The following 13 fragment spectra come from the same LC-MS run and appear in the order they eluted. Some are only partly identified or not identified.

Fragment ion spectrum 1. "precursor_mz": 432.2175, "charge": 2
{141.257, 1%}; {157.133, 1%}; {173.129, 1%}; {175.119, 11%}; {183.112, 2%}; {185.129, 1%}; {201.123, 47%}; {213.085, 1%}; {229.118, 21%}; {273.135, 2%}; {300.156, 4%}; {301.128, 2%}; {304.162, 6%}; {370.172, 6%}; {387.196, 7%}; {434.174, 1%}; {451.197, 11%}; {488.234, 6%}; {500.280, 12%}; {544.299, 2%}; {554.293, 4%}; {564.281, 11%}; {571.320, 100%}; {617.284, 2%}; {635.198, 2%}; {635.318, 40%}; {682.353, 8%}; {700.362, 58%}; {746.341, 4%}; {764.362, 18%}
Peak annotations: 175.119 (y1) | 304.162 (y2) | 451.197 (y3) | 564.281 (y4) | 635.318 (y5) | 764.362 (y6) | 229.118 (b2) | 300.156 (b3) | 387.196 (y3-CH4SO) | 434.174 (y3-NH3) | 500.280 (y4-CH4SO) | 571.320 (y5-CH4SO) | 700.362 (y6-CH4SO) | 201.123 (a2) | 157.133 (AL-CO internal) | 185.129 (AL internal)
Potential peptides:
1. VEALM(+15.99)ER: confident, 99%
Formula: C35H62N10O13S
Mass error: -1.6 ppm
Bond coverage: 6 of 6
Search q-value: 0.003
Protein: Sestrin-2 (SESN2, P58004)
Measured neutral mass: 862.420 Da
Peptide ends: one end was not made by the enzyme

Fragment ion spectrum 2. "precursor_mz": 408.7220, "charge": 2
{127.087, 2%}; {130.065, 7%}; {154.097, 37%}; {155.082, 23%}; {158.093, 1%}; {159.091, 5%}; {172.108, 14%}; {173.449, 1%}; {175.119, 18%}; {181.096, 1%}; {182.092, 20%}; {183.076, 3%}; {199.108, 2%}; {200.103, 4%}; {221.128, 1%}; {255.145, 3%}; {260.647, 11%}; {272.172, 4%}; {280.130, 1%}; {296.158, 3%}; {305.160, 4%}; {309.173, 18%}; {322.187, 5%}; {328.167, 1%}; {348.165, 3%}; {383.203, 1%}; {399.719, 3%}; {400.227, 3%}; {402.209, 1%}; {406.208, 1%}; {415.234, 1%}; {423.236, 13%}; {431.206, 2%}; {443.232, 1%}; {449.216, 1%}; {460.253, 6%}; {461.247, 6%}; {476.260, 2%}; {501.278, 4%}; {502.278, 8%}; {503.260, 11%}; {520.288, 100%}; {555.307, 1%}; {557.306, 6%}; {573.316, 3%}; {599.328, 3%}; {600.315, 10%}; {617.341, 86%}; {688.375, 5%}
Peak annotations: 175.119 (y1) | 322.187 (y2) | 423.236 (y3) | 520.288 (y4) | 260.647 (y4++) | 617.341 (y5) | 309.173 (y5++) | 688.375 (y6) | 200.103 (b2) | 158.093 (y1-NH3) | 305.160 (y2-NH3) | 406.208 (y3-NH3) | 502.278 (y4-H2O) | 503.260 (y4-NH3) | 599.328 (y5-H2O) | 600.315 (y5-NH3) | 182.092 (b2-H2O) | 183.076 (b2-NH3) | 280.130 (b3-NH3) | 172.108 (a2) | 399.719 (p-H2O++) | 181.096 (PT-H2O internal) | 199.108 (PT internal) | 296.158 (PPT internal)
Potential peptides:
1. QAPPTFR: confident, 99%
Formula: C37H57N11O10
Mass error: +0.6 ppm
Bond coverage: 6 of 6
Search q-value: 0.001
Protein: Sestrin-2 (SESN2, P58004)
Measured neutral mass: 815.429 Da
Peptide ends: one end was not made by the enzyme

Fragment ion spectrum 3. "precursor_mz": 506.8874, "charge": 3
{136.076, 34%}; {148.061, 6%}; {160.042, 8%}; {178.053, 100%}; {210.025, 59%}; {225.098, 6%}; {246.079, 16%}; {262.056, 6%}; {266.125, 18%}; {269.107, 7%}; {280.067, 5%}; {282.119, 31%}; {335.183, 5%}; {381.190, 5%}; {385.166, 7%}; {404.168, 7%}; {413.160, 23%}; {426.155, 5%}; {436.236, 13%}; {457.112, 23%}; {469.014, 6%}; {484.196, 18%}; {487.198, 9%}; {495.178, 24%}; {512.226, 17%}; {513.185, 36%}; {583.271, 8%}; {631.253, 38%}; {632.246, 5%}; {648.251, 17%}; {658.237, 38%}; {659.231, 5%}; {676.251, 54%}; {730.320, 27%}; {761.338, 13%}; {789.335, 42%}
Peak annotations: 148.061 (y1) | 487.198 (y4) | 631.253 (y6) | 730.320 (y7) | 266.125 (b2) | 426.155 (b3) | 513.185 (b4) | 676.251 (b5) | 789.335 (b6) | 495.178 (b4-H2O) | 658.237 (b5-H2O) | 659.231 (b5-NH3) | 761.338 (a6) | 225.098 (SH internal) | 269.107 (HM internal) | 282.119 (GSH internal) | 381.190 (VGSH internal) | 413.160 (GSHM internal) | 136.076 (immonium Y)
Potential peptides:
1. HQC(+57.02)SYLVGSHMAE: confident, 99%
Formula: C63H95N19O21S2
Mass error: +0.8 ppm
Bond coverage: 8 of 12
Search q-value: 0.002
Protein: Sestrin-2 (SESN2, P58004)
Measured neutral mass: 1517.640 Da
Peptide ends: one end was not made by the enzyme

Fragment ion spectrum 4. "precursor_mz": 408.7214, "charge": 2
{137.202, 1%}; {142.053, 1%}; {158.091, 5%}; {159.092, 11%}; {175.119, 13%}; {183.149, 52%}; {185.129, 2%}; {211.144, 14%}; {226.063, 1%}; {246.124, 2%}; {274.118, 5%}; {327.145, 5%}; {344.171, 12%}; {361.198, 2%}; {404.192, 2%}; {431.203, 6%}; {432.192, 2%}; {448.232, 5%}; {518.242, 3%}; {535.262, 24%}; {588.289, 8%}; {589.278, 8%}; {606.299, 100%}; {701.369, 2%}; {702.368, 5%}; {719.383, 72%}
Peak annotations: 175.119 (y1) | 361.198 (y2) | 448.232 (y3) | 535.262 (y4) | 606.299 (y5) | 719.383 (y6) | 211.144 (b2) | 158.091 (y1-NH3) | 344.171 (y2-NH3) | 431.203 (y3-NH3) | 588.289 (y5-H2O) | 589.278 (y5-NH3) | 701.369 (y6-H2O) | 183.149 (a2) | 185.129 (LA internal) | 246.124 (SW-CO internal) | 274.118 (SW internal) | 159.092 (immonium W)
Potential peptides:
1. PLASSWR: confident, 99%
Formula: C37H57N11O10
Mass error: -0.9 ppm
Bond coverage: 6 of 6
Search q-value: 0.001
Measured neutral mass: 815.428 Da
Peptide ends: one end was not made by the enzyme

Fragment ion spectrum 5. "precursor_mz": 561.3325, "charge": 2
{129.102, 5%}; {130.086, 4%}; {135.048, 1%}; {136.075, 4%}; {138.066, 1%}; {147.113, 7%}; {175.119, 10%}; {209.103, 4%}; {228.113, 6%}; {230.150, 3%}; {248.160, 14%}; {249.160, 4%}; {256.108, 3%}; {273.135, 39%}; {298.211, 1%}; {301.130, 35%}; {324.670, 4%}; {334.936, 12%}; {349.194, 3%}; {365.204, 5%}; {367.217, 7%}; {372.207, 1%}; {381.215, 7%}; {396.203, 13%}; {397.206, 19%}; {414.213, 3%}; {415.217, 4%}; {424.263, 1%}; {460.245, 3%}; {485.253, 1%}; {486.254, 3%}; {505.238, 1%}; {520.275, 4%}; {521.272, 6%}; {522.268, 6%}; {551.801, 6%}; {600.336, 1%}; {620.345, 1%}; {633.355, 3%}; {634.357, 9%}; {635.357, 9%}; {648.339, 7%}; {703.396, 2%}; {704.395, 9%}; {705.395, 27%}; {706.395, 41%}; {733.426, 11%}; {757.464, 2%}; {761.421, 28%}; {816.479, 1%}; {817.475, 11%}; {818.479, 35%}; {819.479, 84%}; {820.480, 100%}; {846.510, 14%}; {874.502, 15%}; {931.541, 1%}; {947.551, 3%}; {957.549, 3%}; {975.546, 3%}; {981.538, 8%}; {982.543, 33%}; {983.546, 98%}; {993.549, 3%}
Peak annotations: 147.113 (y1) | 248.160 (y2) | 757.464 (y6) | 209.103 (b2) | 365.204 (b3) | 648.339 (b5) | 324.670 (b5++) | 761.421 (b6) | 381.215 (b6++) | 874.502 (b7) | 975.546 (b8) | 129.102 (y1-H2O) | 130.086 (y1-NH3) | 230.150 (y2-H2O) | 372.207 (b6-H2O++) | 957.549 (b8-H2O) | 620.345 (a5) | 733.426 (a6) | 846.510 (a7) | 947.551 (a8)
Potential peptides:
1. AHRPWLITK: leaning, 80%
Measured neutral mass: 1120.650 Da

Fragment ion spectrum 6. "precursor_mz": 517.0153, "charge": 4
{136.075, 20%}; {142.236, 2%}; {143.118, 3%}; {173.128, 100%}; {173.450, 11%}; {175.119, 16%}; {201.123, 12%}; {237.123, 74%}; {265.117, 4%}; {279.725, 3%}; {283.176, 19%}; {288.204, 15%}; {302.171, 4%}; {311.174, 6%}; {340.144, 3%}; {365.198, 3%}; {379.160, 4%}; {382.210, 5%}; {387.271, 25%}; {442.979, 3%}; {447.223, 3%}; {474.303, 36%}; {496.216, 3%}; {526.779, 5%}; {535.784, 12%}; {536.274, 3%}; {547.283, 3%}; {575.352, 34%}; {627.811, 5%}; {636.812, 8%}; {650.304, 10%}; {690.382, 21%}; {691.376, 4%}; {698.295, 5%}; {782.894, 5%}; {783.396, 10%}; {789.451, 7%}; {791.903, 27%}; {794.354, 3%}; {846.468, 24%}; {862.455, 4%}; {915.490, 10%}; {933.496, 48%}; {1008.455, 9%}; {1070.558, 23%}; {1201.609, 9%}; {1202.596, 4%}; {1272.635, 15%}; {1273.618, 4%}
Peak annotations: 175.119 (y1) | 288.204 (y2) | 387.271 (y3) | 474.303 (y4) | 575.352 (y5) | 690.382 (y6) | 789.451 (y7) | 846.468 (y8) | 933.496 (y9) | 1070.558 (y10) | 535.784 (y10++) | 1201.609 (y11) | 1272.635 (y12) | 636.812 (y12++) | 201.123 (b2) | 302.171 (b3) | 915.490 (y9-H2O) | 526.779 (y10-H2O++) | 627.811 (y12-H2O++) | 791.903 (y15-H2O++) | 447.223 (b4-H2O) | 173.128 (a2) | 237.123 (TY-CO internal) | 265.117 (TY internal) | 340.144 (AMH internal) | 379.160 (TYN internal) | 136.075 (immonium Y)
Potential peptides:
1. SLTYNTIAMHSGVDTSVLR: confident, 99%
Formula: C88H145N25O30S
Mass error: +0.5 ppm
Bond coverage: 14 of 18
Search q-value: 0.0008
Protein: Sestrin-2 (SESN2, P58004)
Measured neutral mass: 2064.032 Da
Peptide ends: one end was not made by the enzyme

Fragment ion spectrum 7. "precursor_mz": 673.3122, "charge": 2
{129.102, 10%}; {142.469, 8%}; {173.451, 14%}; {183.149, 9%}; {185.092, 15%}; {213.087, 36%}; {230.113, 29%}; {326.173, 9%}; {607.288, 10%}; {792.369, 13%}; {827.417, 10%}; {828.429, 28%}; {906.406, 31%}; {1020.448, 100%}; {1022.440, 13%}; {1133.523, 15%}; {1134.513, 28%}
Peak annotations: 792.369 (y8) | 906.406 (y9) | 1020.448 (y10) | 1133.523 (y11) | 213.087 (b2) | 326.173 (b3) | 607.288 (y12-NH3++) | 185.092 (a2)
Potential peptides:
1. DPLNNS(-18.01)GGFESAR: doubtful, 15%
2. DPLNNSGGFES(-18.01)AR: doubtful, 15%
3. DPLNNSGGFE(-18.01)SAR: doubtful, 10%
The peaks do not settle the modification site.
Measured neutral mass: 1344.610 Da

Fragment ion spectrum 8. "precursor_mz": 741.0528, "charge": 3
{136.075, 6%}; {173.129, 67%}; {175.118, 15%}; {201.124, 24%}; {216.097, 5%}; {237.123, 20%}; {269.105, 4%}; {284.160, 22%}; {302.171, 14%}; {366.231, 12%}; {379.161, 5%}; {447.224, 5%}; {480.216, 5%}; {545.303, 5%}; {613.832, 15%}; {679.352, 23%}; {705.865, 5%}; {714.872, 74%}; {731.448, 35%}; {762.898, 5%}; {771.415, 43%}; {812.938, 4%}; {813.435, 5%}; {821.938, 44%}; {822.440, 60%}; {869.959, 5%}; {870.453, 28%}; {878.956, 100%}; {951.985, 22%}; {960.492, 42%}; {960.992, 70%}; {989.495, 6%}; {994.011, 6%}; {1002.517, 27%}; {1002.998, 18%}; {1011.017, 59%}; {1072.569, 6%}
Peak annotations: 175.118 (y1) | 731.448 (y6) | 366.231 (y6++) | 545.303 (y10++) | 613.832 (y11++) | 679.352 (y12++) | 714.872 (y13++) | 771.415 (y14++) | 821.938 (y15++) | 878.956 (y16++) | 960.492 (y17++) | 1011.017 (y18++) | 201.124 (b2) | 302.171 (b3) | 1072.569 (y10-NH3) | 705.865 (y13-H2O++) | 762.898 (y14-NH3++) | 812.938 (y15-H2O++) | 869.959 (y16-H2O++) | 870.453 (y16-NH3++) | 951.985 (y17-NH3++) | 284.160 (b3-H2O) | 447.224 (b4-H2O) | 173.129 (a2) | 216.097 (NT internal) | 269.105 (MH internal) | 379.161 (TYN internal) | 136.075 (immonium Y) | 813.435 (y15-H2O++ M+1) | 822.440 (y15++ M+1) | 960.992 (y17++ M+1)
Potential peptides:
1. SLTYNTIAMHSGVDTSVLRR: confident, 99%
Formula: C94H157N29O31S
Mass error: +2.0 ppm
Bond coverage: 11 of 19
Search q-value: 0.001
Protein: Sestrin-2 (SESN2, P58004)
Measured neutral mass: 2220.137 Da
Peptide ends: one end was not made by the enzyme

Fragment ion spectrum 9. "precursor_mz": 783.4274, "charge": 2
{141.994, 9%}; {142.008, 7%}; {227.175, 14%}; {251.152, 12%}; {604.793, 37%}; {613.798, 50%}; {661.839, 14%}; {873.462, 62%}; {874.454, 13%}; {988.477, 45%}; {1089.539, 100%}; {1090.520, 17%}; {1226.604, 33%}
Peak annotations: 873.462 (y8) | 988.477 (y9) | 1089.539 (y10) | 1226.604 (y11) | 613.798 (y11++) | 227.175 (b2) | 604.793 (y11-H2O++) | 661.839 (y12-NH3++) | 251.152 (LH internal)
Potential peptides:
1. LLLHTDGPLASSWR: fairly confident, 90%
Formula: C71H112N20O20
Mass error: +2.6 ppm
Bond coverage: 5 of 13
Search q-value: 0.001
Protein: Sestrin-2 (SESN2, P58004)
Measured neutral mass: 1564.840 Da
Peptide ends: one end was not made by the enzyme

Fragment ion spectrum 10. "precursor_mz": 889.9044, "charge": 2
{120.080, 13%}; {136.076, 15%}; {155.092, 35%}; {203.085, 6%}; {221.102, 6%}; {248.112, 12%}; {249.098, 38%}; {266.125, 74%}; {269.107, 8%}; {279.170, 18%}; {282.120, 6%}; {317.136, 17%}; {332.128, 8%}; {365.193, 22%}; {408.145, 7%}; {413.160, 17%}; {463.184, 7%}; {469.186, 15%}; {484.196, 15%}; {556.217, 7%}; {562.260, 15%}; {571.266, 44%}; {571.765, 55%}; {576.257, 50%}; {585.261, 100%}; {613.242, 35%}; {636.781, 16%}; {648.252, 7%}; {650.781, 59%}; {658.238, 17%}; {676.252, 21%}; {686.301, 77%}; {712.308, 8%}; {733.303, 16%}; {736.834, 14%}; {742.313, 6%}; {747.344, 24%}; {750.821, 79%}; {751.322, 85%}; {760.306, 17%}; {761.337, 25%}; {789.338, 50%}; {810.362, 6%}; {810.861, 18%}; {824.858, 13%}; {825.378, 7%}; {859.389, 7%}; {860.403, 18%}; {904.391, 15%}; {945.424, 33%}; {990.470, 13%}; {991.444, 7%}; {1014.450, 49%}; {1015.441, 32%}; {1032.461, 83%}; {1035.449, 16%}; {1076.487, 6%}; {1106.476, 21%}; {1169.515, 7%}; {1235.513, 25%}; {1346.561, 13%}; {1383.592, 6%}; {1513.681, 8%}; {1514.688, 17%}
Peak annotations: 279.170 (y2) | 747.344 (y6) | 990.470 (y9) | 1513.681 (y13) | 266.125 (b2) | 676.252 (b5) | 789.338 (b6) | 945.424 (b8) | 1032.461 (b9) | 1169.515 (b10) | 585.261 (b10++) | 650.781 (b11++) | 686.301 (b12++) | 750.821 (b13++) | 248.112 (b2-H2O) | 249.098 (b2-NH3) | 408.145 (b3-H2O) | 658.238 (b5-H2O) | 1014.450 (b9-H2O) | 576.257 (b10-H2O++) | 742.313 (b13-NH3++) | 648.252 (a5) | 761.337 (a6) | 203.085 (MA internal) | 269.107 (HM internal) | 282.120 (GSH internal) | 332.128 (MAE internal) | 413.160 (GSHM internal) | 469.186 (HMAE internal) | 120.080 (immonium F) | 136.076 (immonium Y) | 751.322 (b13++ M+1)
Potential peptides:
1. HQC(+57.02)SYLVGSHMAEFL: confident, 99%
Formula: C78H115N21O23S2
Mass error: +1.5 ppm
Bond coverage: 9 of 14
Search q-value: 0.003
Protein: Sestrin-2 (SESN2, P58004)
Measured neutral mass: 1777.794 Da
Peptide ends: one end was not made by the enzyme

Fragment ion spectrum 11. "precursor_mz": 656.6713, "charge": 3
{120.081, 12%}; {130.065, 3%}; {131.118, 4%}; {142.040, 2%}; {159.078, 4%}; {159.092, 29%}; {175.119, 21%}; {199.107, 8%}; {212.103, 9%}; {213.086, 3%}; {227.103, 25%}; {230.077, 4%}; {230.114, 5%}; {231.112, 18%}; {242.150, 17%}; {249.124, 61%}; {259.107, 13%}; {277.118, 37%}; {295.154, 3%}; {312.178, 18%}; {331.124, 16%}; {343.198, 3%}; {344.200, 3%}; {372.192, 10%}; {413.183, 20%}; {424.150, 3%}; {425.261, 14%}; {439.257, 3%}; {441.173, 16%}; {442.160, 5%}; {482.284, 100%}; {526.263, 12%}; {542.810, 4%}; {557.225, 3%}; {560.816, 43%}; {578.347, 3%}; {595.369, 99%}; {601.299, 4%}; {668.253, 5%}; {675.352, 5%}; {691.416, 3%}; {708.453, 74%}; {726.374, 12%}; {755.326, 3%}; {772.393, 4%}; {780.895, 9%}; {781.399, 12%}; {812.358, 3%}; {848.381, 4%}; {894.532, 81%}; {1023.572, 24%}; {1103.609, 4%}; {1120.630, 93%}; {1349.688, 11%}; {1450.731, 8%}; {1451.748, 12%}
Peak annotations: 175.119 (y1) | 312.178 (y2) | 425.261 (y3) | 482.284 (y4) | 595.369 (y5) | 708.453 (y6) | 894.532 (y7) | 1023.572 (y8) | 1120.630 (y9) | 560.816 (y9++) | 1349.688 (y12) | 675.352 (y12++) | 1450.731 (y13) | 277.118 (b2) | 848.381 (b8) | 295.154 (y2-NH3) | 578.347 (y5-NH3) | 439.257 (y7-NH3++) | 780.895 (y14-H2O++) | 259.107 (b2-H2O) | 372.192 (b3-H2O) | 601.299 (b5-H2O) | 249.124 (a2) | 159.078 (TG internal) | 199.107 (PE-CO internal) | 212.103 (QT-H2O internal) | 213.086 (DP internal) | 227.103 (PE internal) | 230.077 (GGD internal) | 230.114 (QT internal) | 242.150 (LQ internal) | 331.124 (TGGD internal) | 343.198 (LQT internal) | 413.183 (PEW internal) | 526.263 (PEWL internal) | 120.081 (immonium F) | 159.092 (immonium W) | 781.399 (y14-H2O++ M+1)
Potential peptides:
1. EFLQTGGDPEWLLGLHR: confident, 99%
Formula: C90H134N24O26
Mass error: +1.0 ppm
Bond coverage: 12 of 16
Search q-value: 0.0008
Protein: Sestrin-2 (SESN2, P58004)
Measured neutral mass: 1966.992 Da
Peptide ends: one end was not made by the enzyme

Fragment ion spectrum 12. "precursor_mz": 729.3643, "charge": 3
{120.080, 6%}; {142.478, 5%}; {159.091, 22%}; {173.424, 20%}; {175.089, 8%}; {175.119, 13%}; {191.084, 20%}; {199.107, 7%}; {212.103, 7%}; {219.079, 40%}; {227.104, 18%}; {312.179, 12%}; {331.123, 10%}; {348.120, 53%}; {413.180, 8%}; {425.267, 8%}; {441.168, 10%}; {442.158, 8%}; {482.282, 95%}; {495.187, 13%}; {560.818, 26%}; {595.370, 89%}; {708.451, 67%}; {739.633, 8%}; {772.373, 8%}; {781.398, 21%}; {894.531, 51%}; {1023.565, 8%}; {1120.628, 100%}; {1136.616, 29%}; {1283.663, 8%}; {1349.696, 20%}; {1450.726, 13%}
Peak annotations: 175.119 (y1) | 312.179 (y2) | 425.267 (y3) | 482.282 (y4) | 595.370 (y5) | 708.451 (y6) | 894.531 (y7) | 1023.565 (y8) | 1120.628 (y9) | 560.818 (y9++) | 1349.696 (y12) | 1450.726 (y13) | 219.079 (b2) | 348.120 (b3) | 495.187 (b4) | 781.398 (y14-NH3++) | 191.084 (a2) | 199.107 (PE-CO internal) | 227.104 (PE internal) | 331.123 (TGGD internal) | 413.180 (PEW internal) | 120.080 (immonium F) | 159.091 (immonium W)
Potential peptides:
1. M(+15.99)AEFLQTGGDPEWLLGLHR: confident, 99%
Formula: C98H148N26O29S
Mass error: +3.9 ppm
Bond coverage: 14 of 18
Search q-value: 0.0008
Protein: Sestrin-2 (SESN2, P58004)
Measured neutral mass: 2185.071 Da
Peptide ends: one end was not made by the enzyme

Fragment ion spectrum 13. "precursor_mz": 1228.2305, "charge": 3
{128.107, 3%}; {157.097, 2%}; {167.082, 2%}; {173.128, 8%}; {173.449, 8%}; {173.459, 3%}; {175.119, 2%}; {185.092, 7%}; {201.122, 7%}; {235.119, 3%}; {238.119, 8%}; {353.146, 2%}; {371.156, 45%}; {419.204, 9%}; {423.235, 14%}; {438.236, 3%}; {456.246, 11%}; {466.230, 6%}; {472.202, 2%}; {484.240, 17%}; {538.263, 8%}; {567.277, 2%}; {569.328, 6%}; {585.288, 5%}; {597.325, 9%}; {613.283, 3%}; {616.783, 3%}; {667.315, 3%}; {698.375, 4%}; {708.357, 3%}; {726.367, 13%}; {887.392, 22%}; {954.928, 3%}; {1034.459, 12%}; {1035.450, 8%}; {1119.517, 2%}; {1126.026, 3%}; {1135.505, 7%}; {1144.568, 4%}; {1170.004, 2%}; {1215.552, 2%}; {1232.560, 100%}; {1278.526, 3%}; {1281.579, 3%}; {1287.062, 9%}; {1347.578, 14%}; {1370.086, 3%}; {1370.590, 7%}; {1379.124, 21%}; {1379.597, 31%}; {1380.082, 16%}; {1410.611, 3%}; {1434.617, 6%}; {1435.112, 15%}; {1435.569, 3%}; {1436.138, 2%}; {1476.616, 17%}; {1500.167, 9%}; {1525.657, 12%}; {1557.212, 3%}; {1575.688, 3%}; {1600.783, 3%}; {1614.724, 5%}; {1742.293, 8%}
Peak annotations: 175.119 (y1) | 423.235 (y3) | 538.263 (y4) | 887.392 (y7) | 1034.459 (y8) | 1135.505 (y9) | 1232.560 (y10) | 616.783 (y10++) | 1347.578 (y11) | 1476.616 (y12) | 1575.688 (y13) | 1170.004 (y19++) | 1287.062 (y21++) | 1500.167 (y25++) | 201.122 (b2) | 456.246 (b5) | 1370.086 (y23-H2O++) | 1370.590 (y23-NH3++) | 1434.617 (y24-H2O++) | 1435.112 (y24-NH3++) | 438.236 (b5-H2O) | 173.128 (a2) | 157.097 (PS-CO internal) | 167.082 (PS-H2O internal) | 185.092 (PS internal) | 235.119 (PH internal) | 371.156 (PSAD internal) | 419.204 (PSPH internal) | 484.240 (PSADI internal) | 597.325 (PSADIL internal)
Potential peptides:
1. VTPSADILEPSPHPDMLC(+57.02)FVEDPTFGYEDFTR: confident, 98%
Formula: C165H240N38O54S2
Mass error: +1.4 ppm
Bond coverage: 15 of 31
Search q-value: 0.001
Protein: Sestrin-2 (SESN2, P58004)
Measured neutral mass: 3681.670 Da
Peptide ends: one end was not made by the enzyme

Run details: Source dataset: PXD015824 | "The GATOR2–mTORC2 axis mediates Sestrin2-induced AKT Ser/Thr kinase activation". Biological source: Homo sapiens. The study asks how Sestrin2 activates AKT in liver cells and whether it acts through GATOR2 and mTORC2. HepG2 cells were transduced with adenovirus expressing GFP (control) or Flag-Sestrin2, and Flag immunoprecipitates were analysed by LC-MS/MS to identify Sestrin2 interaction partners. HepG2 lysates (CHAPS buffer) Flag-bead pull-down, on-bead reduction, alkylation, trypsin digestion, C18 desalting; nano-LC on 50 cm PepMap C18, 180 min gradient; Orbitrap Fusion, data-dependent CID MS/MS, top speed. Conditions of this sample: strain: HepG2; material: cell lysate; extract: anti-Flag pull-down; time: 24 h after adenovirus. For digestion, trypsin was used. Spectra were recorded on Orbitrap Fusion using HCD fragmentation.